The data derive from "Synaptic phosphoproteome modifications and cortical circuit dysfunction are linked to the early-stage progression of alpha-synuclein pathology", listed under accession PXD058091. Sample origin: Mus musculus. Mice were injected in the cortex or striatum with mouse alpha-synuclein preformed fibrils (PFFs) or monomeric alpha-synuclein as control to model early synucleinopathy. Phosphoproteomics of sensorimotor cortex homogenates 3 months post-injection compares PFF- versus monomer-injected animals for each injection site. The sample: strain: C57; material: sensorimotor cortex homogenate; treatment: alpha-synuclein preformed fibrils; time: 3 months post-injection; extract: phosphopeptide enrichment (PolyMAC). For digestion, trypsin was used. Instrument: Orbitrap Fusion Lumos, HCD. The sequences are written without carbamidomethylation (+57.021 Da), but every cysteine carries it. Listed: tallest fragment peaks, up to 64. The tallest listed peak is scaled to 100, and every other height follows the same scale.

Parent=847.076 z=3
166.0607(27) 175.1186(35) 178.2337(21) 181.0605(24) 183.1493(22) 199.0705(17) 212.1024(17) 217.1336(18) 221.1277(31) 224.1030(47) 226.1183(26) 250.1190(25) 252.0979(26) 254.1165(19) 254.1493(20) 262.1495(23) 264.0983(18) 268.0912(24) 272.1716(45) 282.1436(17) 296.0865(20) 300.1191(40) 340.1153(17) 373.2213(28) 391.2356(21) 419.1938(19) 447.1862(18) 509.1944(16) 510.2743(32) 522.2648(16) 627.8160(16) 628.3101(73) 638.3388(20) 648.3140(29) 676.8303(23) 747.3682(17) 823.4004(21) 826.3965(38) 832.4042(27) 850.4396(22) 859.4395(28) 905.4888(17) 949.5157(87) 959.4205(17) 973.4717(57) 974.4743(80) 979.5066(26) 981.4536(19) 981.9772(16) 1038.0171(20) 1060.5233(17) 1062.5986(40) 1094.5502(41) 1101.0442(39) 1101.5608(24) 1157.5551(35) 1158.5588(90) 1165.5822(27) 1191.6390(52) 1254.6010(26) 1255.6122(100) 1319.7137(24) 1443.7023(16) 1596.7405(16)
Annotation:
mz,ion
175.1186,y1+
272.1716,y2+
373.2213,y3+
510.2743,y4+
638.3388,y5+
949.5157,y8+
1062.5986,y9+
1191.6390,y10+
1319.7137,y11+
859.4395,y15++
981.4536,y17++
1038.0171,y18++
850.4396,y15-H2O++
199.0705,b2-H2O+
300.1191,b3-H2O+
447.1862,b4-H2O+
First choice: ESTFLDEGPN(deam)EQEITPLQHTPR (likely, 75%); or ESTFLDEGPNEQEITPLQHTPR isolated at M+1 (long shot, 10%)
Protein match: Microtubule-associated protein 1A (Map1a, Q9QYR6); Position in protein: 1698-1719; Observed mass: 2538.206 Da